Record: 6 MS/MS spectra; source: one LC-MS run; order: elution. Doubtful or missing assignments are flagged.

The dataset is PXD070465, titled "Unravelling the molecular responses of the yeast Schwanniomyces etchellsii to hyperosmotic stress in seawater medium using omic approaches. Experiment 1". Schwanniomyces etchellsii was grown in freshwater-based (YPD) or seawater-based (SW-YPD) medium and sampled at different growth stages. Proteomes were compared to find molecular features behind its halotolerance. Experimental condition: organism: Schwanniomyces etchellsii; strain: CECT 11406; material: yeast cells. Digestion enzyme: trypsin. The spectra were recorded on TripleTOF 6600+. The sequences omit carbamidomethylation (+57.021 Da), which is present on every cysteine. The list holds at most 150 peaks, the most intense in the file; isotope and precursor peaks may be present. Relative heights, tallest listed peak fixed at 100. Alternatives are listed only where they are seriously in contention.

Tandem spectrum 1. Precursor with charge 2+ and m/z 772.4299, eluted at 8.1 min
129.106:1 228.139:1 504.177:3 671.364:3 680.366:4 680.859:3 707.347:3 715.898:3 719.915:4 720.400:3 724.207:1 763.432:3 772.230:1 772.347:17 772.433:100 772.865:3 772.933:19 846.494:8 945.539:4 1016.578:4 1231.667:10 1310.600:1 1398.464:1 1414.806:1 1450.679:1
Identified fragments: y9 at 945.539; y10 at 1016.578; y13 at 1231.667; y14^2+ at 680.366; y14-H2O^2+ at 671.364
Possible sequences:
1. LAQGGTAVGTGLNTRK, probable
Calculated mass: 1542.8478 Da | Precursor mass error: -1.7 ppm | Share of listed intensity explained: 12% | Bonds covered: 4 of 15 | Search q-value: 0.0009 | Measured neutral mass: 1542.845 Da | Order not fixed by the main ion series: L1-A2, G4-T6, V8-K16

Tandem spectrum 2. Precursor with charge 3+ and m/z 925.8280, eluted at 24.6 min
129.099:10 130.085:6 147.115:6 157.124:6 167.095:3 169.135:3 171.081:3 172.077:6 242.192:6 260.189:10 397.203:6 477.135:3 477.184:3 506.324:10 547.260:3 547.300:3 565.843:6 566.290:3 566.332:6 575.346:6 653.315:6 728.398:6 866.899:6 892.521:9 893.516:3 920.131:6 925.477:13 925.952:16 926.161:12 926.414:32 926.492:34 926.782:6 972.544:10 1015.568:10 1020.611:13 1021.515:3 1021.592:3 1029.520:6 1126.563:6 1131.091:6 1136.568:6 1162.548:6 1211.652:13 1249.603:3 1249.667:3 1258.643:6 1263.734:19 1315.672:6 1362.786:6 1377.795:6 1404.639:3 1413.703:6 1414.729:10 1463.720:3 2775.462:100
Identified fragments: y1 at 147.115; y4 at 506.324; y8 at 892.521; y9 at 1020.611; y12 at 1362.786; b11 at 1211.652; b13 at 1413.703; b19^2+ at 1021.515; b23^2+ at 1258.643; y1-NH3 at 130.085; y10-H2O^2+ at 565.843; y10-NH3^2+ at 566.332; y20-NH3^2+ at 1131.091; b21-H2O^2+ at 1126.563; p at 2775.462
Possible sequences:
1. GNNVIRPYTPVSDVDQKGTIDFVIK, probable
Calculated mass: 2774.4603 Da | Precursor mass error: +0.7 ppm | Share of listed intensity explained: 39% | Bonds covered: 8 of 24 | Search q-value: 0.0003 | Measured neutral mass: 2774.462 Da | Order not fixed by the main ion series: G1-V11, S12-D13, V14-Q16, G18-T19, I20-D21, F22-V23

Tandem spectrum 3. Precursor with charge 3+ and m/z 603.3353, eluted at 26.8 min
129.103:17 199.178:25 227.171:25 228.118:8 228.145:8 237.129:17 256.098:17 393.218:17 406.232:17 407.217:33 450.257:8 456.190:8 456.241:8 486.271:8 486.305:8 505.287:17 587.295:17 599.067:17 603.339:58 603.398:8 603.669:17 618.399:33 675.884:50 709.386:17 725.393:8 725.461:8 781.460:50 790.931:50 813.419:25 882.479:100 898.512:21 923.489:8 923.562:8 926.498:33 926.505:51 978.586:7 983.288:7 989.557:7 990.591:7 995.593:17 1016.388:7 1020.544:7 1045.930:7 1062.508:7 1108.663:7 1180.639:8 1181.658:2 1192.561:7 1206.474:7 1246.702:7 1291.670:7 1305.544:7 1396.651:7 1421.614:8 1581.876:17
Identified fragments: y4 at 406.232; y7 at 781.460; y8 at 882.479; y9 at 995.593; y10 at 1108.663; b7 at 813.419; b7^2+ at 407.217; b8 at 926.505; y1-H2O at 129.103; b10-NH3^2+ at 587.295; a8 at 898.512; p^3+ at 603.339; p^3+ isotope at 603.669
Possible sequences:
1. AKDRNDLITYLVSATK, probable
Calculated mass: 1806.9840 Da | Precursor mass error: +0.1 ppm | Share of listed intensity explained: 44% | Bonds covered: 5 of 15 | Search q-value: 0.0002 | Measured neutral mass: 1806.984 Da | Order not fixed by the main ion series: A1-D6, Y10-V12, S13-K16

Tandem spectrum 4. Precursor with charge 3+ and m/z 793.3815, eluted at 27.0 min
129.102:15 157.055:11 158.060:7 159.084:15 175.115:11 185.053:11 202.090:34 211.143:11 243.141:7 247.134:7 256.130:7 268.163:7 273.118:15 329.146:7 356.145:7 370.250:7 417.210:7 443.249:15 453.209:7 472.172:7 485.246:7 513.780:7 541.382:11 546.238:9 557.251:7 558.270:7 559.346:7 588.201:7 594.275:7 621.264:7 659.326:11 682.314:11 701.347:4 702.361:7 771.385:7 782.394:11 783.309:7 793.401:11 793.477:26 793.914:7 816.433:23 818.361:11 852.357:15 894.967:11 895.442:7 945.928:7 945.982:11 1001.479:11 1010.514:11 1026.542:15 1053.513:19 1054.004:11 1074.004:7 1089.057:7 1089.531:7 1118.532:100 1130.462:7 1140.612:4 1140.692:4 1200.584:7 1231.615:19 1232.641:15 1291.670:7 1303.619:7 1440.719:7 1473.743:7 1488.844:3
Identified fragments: y9 at 1118.532; y10 at 1231.615; y12 at 1473.743; y18^2+ at 1053.513; b3 at 273.118; y1-H2O at 129.102; y17-NH3^2+ at 1001.479; b2-NH3 at 185.053; int(PEE) at 356.145; int(LSEI) at 443.249
Possible sequences:
1. SNASETDLSEILPEEMEEKVK, probable
Calculated mass: 2377.1207 Da | Precursor mass error: +0.8 ppm | Share of listed intensity explained: 28% | Bonds covered: 4 of 20 | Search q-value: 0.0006 | Measured neutral mass: 2377.123 Da | Order not fixed by the main ion series: S1-A3, S4-S9, E10-I11, P13-K21

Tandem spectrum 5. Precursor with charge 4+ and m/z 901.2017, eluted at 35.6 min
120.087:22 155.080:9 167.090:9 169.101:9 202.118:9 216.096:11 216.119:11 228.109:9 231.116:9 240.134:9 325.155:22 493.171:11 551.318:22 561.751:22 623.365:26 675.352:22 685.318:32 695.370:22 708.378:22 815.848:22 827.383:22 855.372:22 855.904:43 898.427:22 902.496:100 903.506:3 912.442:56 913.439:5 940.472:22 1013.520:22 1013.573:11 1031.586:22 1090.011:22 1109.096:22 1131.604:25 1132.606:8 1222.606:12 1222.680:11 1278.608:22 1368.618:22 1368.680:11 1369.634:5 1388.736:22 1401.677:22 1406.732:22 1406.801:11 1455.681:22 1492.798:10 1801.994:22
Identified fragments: y10 at 1131.604; y12 at 1406.732; b10^2+ at 561.751; b12 at 1368.618; b13 at 1455.681; b15^2+ at 827.383; b16^2+ at 855.904; b17^2+ at 912.442; y9-NH3 at 1013.520; y12-H2O at 1388.736; y12-NH3^2+ at 695.370; y21-NH3^2+ at 1109.096; b21-NH3^2+ at 1090.011; y10 isotope at 1132.606
Possible sequences:
1. DIDHNTTSHTFVSPTGLLSATQFTQPALTLMEK, uncertain
Measured neutral mass: 3600.778 Da

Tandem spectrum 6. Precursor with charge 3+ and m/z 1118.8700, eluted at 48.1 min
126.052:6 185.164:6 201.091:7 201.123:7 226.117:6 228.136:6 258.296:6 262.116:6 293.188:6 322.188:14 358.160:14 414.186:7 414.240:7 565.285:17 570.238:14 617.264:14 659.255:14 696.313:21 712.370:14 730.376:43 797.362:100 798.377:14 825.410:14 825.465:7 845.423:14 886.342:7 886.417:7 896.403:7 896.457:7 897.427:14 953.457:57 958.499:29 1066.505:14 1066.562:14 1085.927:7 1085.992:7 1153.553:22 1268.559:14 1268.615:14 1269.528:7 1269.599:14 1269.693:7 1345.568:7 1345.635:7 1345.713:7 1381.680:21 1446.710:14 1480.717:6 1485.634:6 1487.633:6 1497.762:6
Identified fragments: y2 at 322.188; y5 at 696.313; y6 at 797.362; y8 at 953.457; y10 at 1153.553; y11 at 1268.615; y12 at 1381.680; y13 at 1480.717; b6 at 730.376; b7 at 845.423; b8 at 958.499; b11 at 1345.635; b6-H2O at 712.370; int(SL) at 201.123; int(DLE) at 358.160
Possible sequences:
1. EKMDLIDLEEETIDAEVLDSLGVTMENFR, probable
Calculated mass: 3353.5895 Da | Precursor mass error: -0.4 ppm | Share of listed intensity explained: 53% | Bonds covered: 12 of 28 | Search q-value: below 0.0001 | Measured neutral mass: 3353.588 Da | Order not fixed by the main ion series: E1-I6, T12-E16, S20-L21, G22-V23, M25-N27, F28-R29